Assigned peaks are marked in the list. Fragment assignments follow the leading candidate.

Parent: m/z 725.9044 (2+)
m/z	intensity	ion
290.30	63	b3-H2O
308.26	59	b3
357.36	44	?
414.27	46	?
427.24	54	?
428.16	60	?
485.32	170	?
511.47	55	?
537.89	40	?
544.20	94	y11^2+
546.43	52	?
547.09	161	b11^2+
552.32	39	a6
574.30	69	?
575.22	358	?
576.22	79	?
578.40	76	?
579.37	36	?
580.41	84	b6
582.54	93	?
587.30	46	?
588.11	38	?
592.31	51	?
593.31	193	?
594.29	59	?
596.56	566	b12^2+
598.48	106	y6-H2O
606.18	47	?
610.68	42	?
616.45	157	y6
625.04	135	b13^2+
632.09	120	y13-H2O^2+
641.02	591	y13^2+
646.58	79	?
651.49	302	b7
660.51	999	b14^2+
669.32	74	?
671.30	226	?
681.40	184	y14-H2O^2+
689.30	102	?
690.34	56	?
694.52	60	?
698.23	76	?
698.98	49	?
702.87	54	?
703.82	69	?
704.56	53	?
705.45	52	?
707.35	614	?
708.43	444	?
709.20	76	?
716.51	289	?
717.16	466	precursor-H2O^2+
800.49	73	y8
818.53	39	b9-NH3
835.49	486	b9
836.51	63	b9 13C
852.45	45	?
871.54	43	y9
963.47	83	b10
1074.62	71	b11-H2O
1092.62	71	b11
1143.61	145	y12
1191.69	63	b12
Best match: AVHGTNAALKEVGAL
Match probability: 99%
Calculated mass: 1449.7940 Da | Error: +0.2 ppm | Explained intensity: 56% | Precursor neutral mass: 1449.794 Da

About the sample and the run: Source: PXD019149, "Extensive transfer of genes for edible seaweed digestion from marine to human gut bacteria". The biological material was derived from Bacteroides thetaiotaomicron. Bacteroides thetaiotaomicron strain 3731 was grown on seaweed-derived carrageenan or galactose as the sole carbon source, in triplicate. Soluble, secreted and membrane proteomes were enriched and analysed by LC-MS/MS to find proteins used in seaweed polysaccharide degradation. Proteolysis: trypsin. MS used: LTQ Orbitrap Classic. The fragment scans are low resolution (about ±0.5 m/z).